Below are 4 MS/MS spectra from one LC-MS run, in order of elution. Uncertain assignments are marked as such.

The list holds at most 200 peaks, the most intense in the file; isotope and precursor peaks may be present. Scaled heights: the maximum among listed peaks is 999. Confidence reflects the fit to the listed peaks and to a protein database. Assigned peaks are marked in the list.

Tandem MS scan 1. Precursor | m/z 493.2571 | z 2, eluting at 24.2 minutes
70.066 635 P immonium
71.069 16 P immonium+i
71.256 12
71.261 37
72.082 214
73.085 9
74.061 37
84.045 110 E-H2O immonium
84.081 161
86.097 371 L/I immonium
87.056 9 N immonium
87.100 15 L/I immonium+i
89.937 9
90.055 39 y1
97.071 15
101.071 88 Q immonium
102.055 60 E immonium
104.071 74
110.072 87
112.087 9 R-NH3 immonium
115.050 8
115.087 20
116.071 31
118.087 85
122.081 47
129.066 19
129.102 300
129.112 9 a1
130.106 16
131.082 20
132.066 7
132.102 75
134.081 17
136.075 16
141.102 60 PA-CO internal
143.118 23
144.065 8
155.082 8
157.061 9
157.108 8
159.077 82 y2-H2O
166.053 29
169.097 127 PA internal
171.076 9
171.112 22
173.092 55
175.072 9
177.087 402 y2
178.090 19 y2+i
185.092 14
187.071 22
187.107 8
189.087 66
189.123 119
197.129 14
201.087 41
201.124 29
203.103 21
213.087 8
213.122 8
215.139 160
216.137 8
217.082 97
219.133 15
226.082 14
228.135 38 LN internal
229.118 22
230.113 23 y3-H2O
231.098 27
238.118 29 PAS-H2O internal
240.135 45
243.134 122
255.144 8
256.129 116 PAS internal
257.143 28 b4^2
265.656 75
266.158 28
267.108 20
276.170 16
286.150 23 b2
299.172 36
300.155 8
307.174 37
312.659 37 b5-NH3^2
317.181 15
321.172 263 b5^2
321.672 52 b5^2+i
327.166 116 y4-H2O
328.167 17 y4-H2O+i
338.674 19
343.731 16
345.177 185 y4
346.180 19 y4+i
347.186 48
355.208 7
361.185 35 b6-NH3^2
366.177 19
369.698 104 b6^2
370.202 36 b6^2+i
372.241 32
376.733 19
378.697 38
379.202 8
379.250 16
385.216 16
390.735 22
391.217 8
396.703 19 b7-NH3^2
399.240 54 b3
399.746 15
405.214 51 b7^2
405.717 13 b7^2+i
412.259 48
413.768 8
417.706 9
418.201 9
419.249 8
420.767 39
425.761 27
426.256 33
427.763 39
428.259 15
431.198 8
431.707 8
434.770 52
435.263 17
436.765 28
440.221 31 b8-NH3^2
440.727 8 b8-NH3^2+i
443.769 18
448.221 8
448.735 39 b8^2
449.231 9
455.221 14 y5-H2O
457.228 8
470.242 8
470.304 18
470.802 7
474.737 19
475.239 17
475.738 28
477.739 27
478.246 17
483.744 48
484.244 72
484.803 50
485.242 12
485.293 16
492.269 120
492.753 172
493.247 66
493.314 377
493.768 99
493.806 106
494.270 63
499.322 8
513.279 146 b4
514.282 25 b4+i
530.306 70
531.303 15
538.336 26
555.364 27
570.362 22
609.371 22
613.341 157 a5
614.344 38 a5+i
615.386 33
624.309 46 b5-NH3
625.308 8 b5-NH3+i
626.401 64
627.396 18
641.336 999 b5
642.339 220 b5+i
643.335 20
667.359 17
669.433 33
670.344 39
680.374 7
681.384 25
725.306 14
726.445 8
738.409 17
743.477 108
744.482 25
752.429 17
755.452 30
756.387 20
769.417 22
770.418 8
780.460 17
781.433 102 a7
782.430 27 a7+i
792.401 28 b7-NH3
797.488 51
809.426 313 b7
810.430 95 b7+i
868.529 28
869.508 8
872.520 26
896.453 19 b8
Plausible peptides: {"RELNQPASA": "99%"}
Probable second peptide in the scan: LEKKAVQAV, charge 2, m/z 493.31; its peaks: y1 118.087, y2 189.123, b2 243.134, y3 317.181, b4 499.322, b5 570.362, y6 615.386, b6 669.433, y7 743.477, b7 797.488, b8 868.529, y8 872.520

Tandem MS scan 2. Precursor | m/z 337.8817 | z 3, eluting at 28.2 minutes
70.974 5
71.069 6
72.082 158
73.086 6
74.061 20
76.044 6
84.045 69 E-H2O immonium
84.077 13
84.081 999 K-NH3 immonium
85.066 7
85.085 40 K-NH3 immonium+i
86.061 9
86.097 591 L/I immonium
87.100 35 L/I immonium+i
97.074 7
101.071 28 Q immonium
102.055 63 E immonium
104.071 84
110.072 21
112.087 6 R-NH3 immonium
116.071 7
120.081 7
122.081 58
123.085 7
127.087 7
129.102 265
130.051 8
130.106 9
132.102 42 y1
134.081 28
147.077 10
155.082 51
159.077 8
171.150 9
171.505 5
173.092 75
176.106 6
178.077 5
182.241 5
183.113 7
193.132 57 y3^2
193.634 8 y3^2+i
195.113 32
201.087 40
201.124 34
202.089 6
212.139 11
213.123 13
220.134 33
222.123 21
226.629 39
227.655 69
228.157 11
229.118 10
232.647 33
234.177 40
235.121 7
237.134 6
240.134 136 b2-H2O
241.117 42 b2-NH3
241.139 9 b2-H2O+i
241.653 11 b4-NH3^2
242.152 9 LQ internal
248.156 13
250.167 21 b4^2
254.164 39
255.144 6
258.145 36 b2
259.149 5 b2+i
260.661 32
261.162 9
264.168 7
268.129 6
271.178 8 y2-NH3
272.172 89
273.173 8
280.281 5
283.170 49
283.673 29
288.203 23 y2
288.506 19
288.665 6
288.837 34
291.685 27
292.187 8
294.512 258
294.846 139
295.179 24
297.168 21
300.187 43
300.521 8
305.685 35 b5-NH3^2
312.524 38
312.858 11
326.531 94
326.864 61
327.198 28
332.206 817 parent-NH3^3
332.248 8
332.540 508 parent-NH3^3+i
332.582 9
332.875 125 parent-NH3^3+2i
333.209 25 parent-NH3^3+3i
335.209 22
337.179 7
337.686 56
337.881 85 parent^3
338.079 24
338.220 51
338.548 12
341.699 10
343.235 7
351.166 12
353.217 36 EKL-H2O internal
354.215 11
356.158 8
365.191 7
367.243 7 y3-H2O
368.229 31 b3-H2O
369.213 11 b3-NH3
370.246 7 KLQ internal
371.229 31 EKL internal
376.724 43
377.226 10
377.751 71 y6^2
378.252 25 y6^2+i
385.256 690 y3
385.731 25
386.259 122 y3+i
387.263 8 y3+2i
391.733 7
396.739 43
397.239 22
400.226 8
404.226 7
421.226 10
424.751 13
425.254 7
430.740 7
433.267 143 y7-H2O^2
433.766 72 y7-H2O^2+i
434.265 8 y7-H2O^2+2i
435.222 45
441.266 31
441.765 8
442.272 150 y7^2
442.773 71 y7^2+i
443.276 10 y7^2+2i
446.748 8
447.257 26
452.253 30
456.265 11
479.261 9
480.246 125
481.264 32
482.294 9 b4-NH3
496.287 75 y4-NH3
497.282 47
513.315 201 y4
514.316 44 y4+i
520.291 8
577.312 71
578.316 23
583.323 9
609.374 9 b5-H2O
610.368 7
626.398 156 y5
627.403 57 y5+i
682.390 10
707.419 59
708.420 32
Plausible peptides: {"KEKLQPRL": "99%"}

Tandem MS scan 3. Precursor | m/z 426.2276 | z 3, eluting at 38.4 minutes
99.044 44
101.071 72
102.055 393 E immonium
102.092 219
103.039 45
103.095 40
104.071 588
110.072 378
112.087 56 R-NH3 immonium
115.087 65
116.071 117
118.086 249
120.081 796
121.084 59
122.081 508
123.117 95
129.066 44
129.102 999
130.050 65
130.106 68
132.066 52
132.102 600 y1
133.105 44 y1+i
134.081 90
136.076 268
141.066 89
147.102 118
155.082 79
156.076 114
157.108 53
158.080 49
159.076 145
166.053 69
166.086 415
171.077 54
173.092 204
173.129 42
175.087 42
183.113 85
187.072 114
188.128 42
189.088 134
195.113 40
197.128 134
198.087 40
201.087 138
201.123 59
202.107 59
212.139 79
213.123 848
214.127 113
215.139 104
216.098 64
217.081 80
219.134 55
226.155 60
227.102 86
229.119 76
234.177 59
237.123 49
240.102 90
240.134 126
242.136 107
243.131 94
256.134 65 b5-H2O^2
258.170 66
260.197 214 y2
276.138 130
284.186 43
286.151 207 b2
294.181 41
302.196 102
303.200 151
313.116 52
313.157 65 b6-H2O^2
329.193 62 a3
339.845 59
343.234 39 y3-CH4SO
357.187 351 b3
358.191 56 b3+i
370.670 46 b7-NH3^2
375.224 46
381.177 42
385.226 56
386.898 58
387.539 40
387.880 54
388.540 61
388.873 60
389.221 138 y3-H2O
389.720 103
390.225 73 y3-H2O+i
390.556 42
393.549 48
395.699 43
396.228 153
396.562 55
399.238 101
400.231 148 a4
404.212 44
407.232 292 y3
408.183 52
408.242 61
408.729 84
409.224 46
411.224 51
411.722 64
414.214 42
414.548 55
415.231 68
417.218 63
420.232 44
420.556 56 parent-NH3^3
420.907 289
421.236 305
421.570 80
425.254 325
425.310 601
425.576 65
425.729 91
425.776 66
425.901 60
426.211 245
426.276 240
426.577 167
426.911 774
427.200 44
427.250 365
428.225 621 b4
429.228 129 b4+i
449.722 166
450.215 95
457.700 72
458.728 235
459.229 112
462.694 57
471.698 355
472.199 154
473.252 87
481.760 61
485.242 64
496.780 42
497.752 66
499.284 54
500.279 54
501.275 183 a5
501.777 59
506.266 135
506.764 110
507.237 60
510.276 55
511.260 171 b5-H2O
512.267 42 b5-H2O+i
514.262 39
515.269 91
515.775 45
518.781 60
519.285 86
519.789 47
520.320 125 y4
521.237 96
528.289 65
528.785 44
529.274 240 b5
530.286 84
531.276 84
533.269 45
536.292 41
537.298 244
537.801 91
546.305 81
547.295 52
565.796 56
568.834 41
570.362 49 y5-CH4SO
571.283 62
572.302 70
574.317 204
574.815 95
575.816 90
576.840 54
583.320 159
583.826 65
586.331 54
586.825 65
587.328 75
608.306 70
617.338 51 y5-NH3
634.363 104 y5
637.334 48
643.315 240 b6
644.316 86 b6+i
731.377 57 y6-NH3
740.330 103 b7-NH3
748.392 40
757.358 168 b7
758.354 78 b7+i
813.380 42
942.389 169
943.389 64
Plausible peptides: {"REAATNNLM(+15.99)KL": "99%"}

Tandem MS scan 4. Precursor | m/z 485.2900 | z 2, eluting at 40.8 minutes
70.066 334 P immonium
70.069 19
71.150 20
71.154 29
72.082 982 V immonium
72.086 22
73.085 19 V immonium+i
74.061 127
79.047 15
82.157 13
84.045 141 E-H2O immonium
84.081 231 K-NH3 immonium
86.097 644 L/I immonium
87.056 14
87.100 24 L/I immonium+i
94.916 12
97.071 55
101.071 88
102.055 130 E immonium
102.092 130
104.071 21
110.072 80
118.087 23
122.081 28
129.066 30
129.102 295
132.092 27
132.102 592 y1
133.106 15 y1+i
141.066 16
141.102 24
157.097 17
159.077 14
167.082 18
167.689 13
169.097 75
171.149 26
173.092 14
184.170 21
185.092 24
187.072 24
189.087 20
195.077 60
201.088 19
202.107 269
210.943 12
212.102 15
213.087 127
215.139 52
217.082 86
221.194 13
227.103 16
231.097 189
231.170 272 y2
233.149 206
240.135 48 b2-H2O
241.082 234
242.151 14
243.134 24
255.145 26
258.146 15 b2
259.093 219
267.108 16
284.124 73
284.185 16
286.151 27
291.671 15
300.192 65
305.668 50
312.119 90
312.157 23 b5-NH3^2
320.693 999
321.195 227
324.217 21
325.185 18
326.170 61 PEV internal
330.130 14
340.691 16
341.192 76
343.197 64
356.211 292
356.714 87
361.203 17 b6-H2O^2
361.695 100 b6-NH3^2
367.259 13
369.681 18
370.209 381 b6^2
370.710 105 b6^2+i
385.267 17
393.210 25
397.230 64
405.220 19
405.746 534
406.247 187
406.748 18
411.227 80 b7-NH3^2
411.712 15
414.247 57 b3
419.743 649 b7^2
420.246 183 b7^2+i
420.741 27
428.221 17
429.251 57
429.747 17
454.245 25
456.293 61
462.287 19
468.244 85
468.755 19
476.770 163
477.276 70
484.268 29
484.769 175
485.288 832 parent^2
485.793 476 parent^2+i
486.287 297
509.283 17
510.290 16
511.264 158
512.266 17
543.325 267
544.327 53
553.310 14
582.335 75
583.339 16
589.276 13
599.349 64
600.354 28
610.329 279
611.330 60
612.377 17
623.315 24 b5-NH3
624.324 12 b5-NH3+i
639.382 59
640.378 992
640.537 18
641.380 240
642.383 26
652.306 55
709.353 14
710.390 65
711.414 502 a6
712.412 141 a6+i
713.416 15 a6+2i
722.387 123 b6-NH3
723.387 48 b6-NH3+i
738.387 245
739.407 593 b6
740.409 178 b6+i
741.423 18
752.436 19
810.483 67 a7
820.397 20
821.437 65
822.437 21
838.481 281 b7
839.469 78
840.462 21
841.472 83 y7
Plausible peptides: {"KERPEVVL": "80%", "something unlisted": "20%"}

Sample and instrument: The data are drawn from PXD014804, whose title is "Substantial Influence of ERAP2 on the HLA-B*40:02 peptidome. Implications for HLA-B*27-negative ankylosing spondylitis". The sample was sourced from Homo sapiens. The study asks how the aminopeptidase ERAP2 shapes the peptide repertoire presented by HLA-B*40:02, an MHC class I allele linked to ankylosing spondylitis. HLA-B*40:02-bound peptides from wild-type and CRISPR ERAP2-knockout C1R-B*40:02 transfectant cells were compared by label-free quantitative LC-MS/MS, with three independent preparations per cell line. The samples were not digested with a protease. Acquisition: HCD on Q Exactive.